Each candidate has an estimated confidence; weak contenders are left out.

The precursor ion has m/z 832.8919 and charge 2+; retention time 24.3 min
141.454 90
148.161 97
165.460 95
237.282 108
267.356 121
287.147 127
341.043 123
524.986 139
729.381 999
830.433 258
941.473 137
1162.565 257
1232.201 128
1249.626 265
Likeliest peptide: ASEQSGFQTPPVDSSK [90%]
Theoretical neutral mass: 1663.7689 Da | Protein: aconitate hydratase (acoA3, A0A0D8FRU2) | Protein's organism: Ferrimicrobium acidiphilum | Measured neutral mass: 1663.769 Da | Cleavage: one end was not made by the enzyme
Annotated peaks:
- y7+, 729.381
- y8+, 830.433
- y11+, 1162.565
- y12+, 1249.626
- y9-NH3+, 941.473

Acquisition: The biological material was derived from Ferrimicrobium acidiphilum DSM 19497. Proteolysis was carried out with trypsin. How were the spectra acquired? On Orbitrap Fusion, using HCD.